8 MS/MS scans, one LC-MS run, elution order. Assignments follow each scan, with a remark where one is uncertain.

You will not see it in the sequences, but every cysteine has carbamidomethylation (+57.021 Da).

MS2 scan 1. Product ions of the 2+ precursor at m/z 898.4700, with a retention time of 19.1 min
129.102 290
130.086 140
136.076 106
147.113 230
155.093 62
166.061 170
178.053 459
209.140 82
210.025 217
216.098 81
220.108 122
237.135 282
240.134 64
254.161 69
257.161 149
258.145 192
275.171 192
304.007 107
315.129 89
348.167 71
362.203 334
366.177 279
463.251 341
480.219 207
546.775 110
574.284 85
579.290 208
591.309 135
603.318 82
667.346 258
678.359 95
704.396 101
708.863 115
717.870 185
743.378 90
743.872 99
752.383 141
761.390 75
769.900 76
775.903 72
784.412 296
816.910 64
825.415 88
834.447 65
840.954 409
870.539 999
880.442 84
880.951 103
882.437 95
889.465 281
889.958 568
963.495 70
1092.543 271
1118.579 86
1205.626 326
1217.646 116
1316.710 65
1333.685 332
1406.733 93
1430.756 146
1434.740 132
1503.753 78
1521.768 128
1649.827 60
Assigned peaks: 147.11: y(1) +K; 275.17: y(2) +Q; 591.31: y(4) +RC; 704.40: y(5) +L; 834.45: y(13)^2+; 1092.54: b(9); 546.78: b(9)^2+; 1205.63: b(10) +L; 603.32: b(10)^2+; 1521.77: b(12) +RC; 761.39: b(12)^2+; 1649.83: b(13) +Q; 825.42: b(13)^2+; 129.10: y(1)-H2O; 130.09: y(1)-NH3; 257.16: y(2)-H2O; 258.15: y(2)-NH3; 574.28: y(4)-NH3; 1503.75: b(12)-H2O; 752.38: b(12)-H2O^2+; 816.91: b(13)-NH3^2+; 889.47: precursor-H2O^2+; 889.96: precursor-NH3^2+
Shortlist:
* QLTRM[Oxidation]LADFLRCQK: 0.90
Monoisotopic mass: 1794.9233 Da; Error: +1.2 ppm; Share of listed intensity explained: 34%

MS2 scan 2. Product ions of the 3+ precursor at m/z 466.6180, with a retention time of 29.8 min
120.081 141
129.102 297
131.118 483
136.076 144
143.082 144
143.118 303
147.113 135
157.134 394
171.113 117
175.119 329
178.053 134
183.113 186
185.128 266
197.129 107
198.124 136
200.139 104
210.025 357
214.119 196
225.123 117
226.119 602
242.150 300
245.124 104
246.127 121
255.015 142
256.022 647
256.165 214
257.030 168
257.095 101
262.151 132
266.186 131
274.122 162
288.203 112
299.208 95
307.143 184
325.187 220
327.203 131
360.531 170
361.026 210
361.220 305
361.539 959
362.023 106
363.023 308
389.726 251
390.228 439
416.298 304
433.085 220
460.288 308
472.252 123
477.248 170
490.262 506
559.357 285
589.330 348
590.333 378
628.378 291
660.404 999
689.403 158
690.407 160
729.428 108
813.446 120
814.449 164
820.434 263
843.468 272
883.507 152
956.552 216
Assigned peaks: 175.12: y(1) +R; 143.08: b(2) +AA; 256.17: b(3) +L; 327.20: b(4) +A; 299.21: a(4)
Shortlist:
* AALALQITNLLTR: 0.75

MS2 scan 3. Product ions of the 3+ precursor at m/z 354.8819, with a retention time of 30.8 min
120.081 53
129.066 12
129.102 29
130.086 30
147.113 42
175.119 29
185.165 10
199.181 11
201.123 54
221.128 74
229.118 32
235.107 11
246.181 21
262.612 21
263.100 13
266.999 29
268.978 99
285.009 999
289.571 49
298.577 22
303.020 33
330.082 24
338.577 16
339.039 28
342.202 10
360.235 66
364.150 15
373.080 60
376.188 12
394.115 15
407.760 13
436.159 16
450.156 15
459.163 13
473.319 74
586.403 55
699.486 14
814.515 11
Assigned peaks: 175.12: y(1) +R; 360.24: y(3) +GK; 473.32: y(4) +I; 586.40: y(5) +L; 699.49: y(6) +L; 814.52: y(7) +D; 407.76: y(7)^2+; 364.15: b(3) +TFD; 221.13: a(2); 120.08: imm(F)
Shortlist:
* TFDLLIGKR: 0.99
Monoisotopic mass: 1061.6233 Da; Error: +0.5 ppm; Share of listed intensity explained: 19%

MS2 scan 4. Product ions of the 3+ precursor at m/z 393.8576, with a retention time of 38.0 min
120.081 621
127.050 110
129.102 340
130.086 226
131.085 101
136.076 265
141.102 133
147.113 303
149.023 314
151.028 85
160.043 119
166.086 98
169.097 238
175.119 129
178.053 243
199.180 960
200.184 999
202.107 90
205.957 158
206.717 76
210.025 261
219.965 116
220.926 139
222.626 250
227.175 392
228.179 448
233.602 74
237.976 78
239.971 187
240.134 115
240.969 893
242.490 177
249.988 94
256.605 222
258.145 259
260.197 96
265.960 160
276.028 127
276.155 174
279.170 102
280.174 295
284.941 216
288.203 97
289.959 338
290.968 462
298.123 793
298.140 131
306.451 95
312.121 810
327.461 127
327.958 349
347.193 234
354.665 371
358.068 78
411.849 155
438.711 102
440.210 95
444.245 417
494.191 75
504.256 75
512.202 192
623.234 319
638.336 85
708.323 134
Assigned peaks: 147.11: y(1) +K; 276.16: y(2) +E; 444.25: b(4); 222.63: b(4)^2+; 258.15: b(5)^2+ +A; 129.10: y(1)-H2O; 130.09: y(1)-NH3
Shortlist:
* KDISAMEEEK: 0.90
Monoisotopic mass: 1178.5489 Da; Error: +1.7 ppm; Share of listed intensity explained: 12%

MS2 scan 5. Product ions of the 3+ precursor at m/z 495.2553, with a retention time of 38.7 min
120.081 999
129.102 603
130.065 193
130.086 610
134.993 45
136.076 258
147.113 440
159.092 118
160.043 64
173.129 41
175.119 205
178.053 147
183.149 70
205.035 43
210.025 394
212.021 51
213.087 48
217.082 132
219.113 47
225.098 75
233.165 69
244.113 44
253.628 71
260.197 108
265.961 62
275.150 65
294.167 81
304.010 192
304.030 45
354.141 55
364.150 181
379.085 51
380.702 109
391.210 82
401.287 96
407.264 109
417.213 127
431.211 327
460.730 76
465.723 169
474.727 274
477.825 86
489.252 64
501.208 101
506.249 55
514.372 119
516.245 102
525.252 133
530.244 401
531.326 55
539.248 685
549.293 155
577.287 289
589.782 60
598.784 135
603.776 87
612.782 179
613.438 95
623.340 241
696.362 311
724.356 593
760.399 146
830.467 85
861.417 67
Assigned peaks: 147.11: y(1) +K; 260.20: y(2) +L; 407.26: y(3) +F; 623.34: y(5) +SE; 760.40: y(6) +H; 380.70: y(6)^2+; 391.21: b(3) +RFS; 577.29: b(4) +W; 724.36: b(5) +F; 861.42: b(6) +H; 431.21: b(6)^2+; 474.73: b(7)^2+ +S; 539.25: b(8)^2+ +E; 612.78: b(9)^2+ +F; 129.10: y(1)-H2O; 130.09: y(1)-NH3; 465.72: b(7)-H2O^2+; 530.24: b(8)-H2O^2+; 603.78: b(9)-H2O^2+; 549.29: a(4); 696.36: a(5); 489.25: precursor-H2O^3+; 217.08: int. SE; 225.10: int. HS; 354.14: int. HSE; 364.15: int. SEF; 501.21: int. FHSE; 120.08: imm(F); 159.09: imm(W)
Shortlist:
* RFSWFHSEFLK: 0.99
Monoisotopic mass: 1482.7408 Da; Error: +2.2 ppm; Share of listed intensity explained: 69%

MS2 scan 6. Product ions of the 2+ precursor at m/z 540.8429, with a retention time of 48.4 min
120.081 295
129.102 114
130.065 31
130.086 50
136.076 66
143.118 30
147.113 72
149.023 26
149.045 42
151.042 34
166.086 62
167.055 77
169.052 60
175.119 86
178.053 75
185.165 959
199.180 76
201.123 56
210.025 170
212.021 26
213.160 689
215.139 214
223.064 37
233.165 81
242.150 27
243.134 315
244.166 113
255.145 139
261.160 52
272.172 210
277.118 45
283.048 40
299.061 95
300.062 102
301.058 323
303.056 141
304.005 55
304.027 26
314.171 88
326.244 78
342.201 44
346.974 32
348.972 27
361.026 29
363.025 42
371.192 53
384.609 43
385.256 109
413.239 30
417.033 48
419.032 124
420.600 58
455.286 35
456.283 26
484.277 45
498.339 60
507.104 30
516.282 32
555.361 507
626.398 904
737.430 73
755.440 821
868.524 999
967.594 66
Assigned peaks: 175.12: y(1) +R; 272.17: y(2) +P; 385.26: y(3) +I; 498.34: y(4) +L; 555.36: y(5) +G; 626.40: y(6) +A; 755.44: y(7) +E; 868.52: y(8) +I; 967.59: y(9) +V; 213.16: b(2) +LV; 326.24: b(3) +I; 455.29: b(4) +E; 255.15: y(2)-NH3; 737.43: y(7)-H2O; 185.17: a(2); 215.14: int. IE-CO; 242.15: int. AGL; 243.13: int. IE; 314.17: int. IEA; 342.20: int. VIE; 371.19: int. IEAG; 413.24: int. VIEA
Shortlist:
* LVIEAGLIPR: 0.99
Monoisotopic mass: 1079.6703 Da; Error: +0.9 ppm; Share of listed intensity explained: 68%

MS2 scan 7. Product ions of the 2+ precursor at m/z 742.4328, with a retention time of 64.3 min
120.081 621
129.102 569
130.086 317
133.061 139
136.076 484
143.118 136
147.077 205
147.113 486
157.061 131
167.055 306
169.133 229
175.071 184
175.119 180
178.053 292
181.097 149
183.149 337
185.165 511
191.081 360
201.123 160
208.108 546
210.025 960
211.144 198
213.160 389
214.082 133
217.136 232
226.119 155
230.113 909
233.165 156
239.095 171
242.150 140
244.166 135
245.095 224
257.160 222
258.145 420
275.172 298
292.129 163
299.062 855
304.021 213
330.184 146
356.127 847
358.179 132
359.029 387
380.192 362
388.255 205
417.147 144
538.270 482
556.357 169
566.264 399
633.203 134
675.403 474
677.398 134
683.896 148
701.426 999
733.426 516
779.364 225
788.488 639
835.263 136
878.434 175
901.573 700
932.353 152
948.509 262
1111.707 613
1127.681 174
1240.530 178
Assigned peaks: 147.11: y(1) +K; 275.17: y(2) +Q; 388.26: y(3) +L; 675.40: y(6) +SSL; 788.49: y(7) +L; 901.57: y(8) +I; 1111.71: y(10) +PI; 556.36: y(10)^2+; 226.12: b(2) +QP; 129.10: y(1)-H2O; 130.09: y(1)-NH3; 257.16: y(2)-H2O; 258.15: y(2)-NH3; 208.11: b(2)-H2O; 356.13: b(3)-NH3; 566.26: b(5)-NH3; 733.43: precursor-H2O^2+; 358.18: int. M[Oxidation]PI
Shortlist:
* QPM[Oxidation]PIILSSLLQK: 0.99
Monoisotopic mass: 1482.8480 Da; Error: +2.1 ppm; Share of listed intensity explained: 36%

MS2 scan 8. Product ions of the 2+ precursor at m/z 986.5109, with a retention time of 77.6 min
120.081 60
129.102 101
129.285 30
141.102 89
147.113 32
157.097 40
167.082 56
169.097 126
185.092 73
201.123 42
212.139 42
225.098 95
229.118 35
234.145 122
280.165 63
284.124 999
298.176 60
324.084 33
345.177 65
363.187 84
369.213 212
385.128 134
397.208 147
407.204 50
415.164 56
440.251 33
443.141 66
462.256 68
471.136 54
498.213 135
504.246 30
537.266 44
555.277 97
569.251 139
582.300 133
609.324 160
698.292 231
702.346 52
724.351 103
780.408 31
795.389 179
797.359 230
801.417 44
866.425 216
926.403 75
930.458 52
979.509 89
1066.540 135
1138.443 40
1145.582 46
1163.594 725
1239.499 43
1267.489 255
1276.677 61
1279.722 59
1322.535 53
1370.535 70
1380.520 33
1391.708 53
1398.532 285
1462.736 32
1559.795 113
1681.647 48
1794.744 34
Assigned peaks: no assignments
Shortlist: none found

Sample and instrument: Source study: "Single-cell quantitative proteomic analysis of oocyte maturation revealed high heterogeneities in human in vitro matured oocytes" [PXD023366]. The sample derives from Homo sapiens. Sample details: material: oocyte (single cell); time: metaphase II; treatment: in vivo maturation. Digestion of the proteins employed trypsin. Instrument = Q Exactive HF; fragmentation = HCD.